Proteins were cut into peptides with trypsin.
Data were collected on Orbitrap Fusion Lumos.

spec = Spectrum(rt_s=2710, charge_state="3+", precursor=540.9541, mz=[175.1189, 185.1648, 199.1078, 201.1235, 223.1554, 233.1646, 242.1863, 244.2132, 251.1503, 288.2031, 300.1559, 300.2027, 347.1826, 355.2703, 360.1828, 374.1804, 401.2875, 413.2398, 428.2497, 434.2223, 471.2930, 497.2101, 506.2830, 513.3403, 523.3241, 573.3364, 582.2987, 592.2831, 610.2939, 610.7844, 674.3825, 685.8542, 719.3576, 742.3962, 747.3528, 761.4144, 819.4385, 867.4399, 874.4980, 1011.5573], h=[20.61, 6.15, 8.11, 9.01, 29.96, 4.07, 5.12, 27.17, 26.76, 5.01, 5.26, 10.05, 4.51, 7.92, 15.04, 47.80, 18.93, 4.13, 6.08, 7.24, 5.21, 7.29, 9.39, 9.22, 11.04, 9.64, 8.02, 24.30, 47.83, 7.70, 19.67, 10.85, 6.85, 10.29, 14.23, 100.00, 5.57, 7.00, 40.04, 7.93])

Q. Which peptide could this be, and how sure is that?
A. HLNSSAHISTGDLLR
How sure: confident

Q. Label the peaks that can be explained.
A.
| m/z | ion |
|---|---|
| 175.12 | y(1) |
| 201.12 | internal-IS |
| 223.16 | a(2) |
| 251.15 | b(2) |
| 288.20 | y(2) |
| 347.18 | b(3)-18 |
| 374.18 | b(7)^2 |
| 401.29 | y(3) |
| 506.28 | y(9)^2 |
| 573.34 | y(5) |
| 582.30 | a(6) |
| 592.28 | b(6)-18 |
| 610.29 | b(6) |
| 610.78 | b(12)^2 |
| 674.38 | y(6) |
| 685.85 | y(13)^2 |
| 719.36 | a(7) |
| 742.40 | y(14)^2 |
| 747.35 | b(7) |
| 761.41 | y(7) |
| 874.50 | y(8) |
| 1011.56 | y(9) |